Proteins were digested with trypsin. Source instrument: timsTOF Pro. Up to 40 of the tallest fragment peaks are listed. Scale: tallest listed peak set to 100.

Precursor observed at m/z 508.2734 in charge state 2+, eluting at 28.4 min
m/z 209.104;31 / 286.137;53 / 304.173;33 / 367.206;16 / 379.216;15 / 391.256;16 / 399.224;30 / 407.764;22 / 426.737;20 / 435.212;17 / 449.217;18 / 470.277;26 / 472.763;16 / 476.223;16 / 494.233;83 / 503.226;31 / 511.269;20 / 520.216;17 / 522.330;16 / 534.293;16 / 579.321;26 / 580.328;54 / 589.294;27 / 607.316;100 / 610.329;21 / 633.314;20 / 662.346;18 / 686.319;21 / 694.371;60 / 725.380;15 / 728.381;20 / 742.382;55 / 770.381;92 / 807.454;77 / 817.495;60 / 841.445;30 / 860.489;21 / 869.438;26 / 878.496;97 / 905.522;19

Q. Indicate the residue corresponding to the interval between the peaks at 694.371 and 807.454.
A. The spacing comes out at 113.083. That corresponds to leucine or isoleucine (L/I), residue mass 113.084.

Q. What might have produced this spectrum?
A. {"HALGDLYVK": "90%"}

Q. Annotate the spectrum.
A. b(2) = 209.104, int(LGD) = 286.137, b(3)-H2O = 304.173, b(4) = 379.216, int(LGDL) = 399.224, b(5)-H2O = 476.223, b(5) = 494.233, y(4) = 522.330, a(6) = 579.321, b(6) = 607.316, y(6) = 694.371, a(7) = 742.382, b(7) = 770.381, y(7) = 807.454, y(8)-H2O = 860.489, b(8) = 869.438, y(8) = 878.496

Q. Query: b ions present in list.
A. b2, b4, b5, b6, b7 and b8.

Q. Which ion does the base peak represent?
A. The ion observed at m/z 607.316 is b(6). It represents the first 6 residues (HALGDL), charge 1+.

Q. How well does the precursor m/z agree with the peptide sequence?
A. The theoretical m/z is 508.2822, which gives an error of -17.3 ppm.